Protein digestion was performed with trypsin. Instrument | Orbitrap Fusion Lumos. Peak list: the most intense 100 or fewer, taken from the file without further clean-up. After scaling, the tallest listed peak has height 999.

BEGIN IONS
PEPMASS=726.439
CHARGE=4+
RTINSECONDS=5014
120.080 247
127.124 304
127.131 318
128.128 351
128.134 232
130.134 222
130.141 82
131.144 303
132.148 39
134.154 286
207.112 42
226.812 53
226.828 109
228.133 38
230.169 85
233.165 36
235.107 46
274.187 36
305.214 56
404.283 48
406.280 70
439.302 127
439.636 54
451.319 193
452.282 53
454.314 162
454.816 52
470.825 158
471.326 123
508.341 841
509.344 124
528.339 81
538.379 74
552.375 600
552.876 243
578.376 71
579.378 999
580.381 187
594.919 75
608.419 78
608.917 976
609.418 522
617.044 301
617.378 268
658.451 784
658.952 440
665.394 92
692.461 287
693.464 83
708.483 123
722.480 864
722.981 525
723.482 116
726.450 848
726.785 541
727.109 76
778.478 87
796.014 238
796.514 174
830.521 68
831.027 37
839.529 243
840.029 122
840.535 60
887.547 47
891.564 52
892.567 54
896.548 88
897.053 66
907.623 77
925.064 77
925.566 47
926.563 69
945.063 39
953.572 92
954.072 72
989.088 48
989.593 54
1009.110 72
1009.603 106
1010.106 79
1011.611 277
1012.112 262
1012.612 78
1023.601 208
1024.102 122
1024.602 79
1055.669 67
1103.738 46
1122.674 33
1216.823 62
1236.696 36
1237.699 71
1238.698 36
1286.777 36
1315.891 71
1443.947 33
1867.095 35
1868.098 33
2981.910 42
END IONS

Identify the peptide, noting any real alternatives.
(+304.21)-VK(+304.21)APVIVQFSNGGASFIAGK(+304.21)
Confidence: 99%

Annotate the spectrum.
120.080: imm(F); 127.124: reporter; 127.131: reporter; 128.128: reporter; 128.134: reporter; 130.134: reporter; 130.141: reporter; 131.144: reporter; 132.148: reporter; 134.154: reporter; 207.112: int FS-CO; 228.133: int VQ; 235.107: int FS; 305.214: tag ion; 404.283: b(1); 451.319: y(1); 454.314: b(3)²⁺; 454.816: b(3)²⁺ 13C; 508.341: y(2); 509.344: y(2) 13C; 552.375: b(5)²⁺; 552.876: b(5)²⁺ 13C; 579.378: y(3); 580.381: y(3) 13C; 608.917: b(6)²⁺; 609.418: b(6)²⁺ 13C; 658.451: b(7)²⁺; 658.952: b(7)²⁺ 13C; 692.461: y(4); 693.464: y(4) 13C; 722.480: b(8)²⁺; 722.981: b(8)²⁺ 13C; 723.482: b(8)²⁺ 13C2; 796.014: b(9)²⁺; 796.514: b(9)²⁺ 13C; 830.521: b(10)-H2O²⁺; 831.027: b(10)-H2O²⁺ 13C; 839.529: y(5); 840.535: y(5) 13C; 887.547: b(11)-H2O²⁺; 896.548: b(11)²⁺; 897.053: b(11)²⁺ 13C; 907.623: b(3); 925.064: b(12)²⁺; 925.566: b(12)²⁺ 13C; 926.563: y(6); 945.063: b(13)-NH3²⁺; 953.572: b(13)²⁺; 954.072: b(13)²⁺ 13C; 989.088: b(14)²⁺; 989.593: b(14)²⁺ 13C; 1023.601: b(15)-H2O²⁺; 1024.102: b(15)-H2O²⁺ 13C; 1024.602: b(15)-H2O²⁺ 13C2; 1103.738: b(5); 1216.823: b(6); 1315.891: b(7); 1443.947: b(8)

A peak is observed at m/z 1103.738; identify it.
The signal at m/z 1103.738 is annotated b(5): the first 5 residues (VKAPV), charge 1+.

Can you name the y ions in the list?
y1, y2, y3, y4, y5 and y6.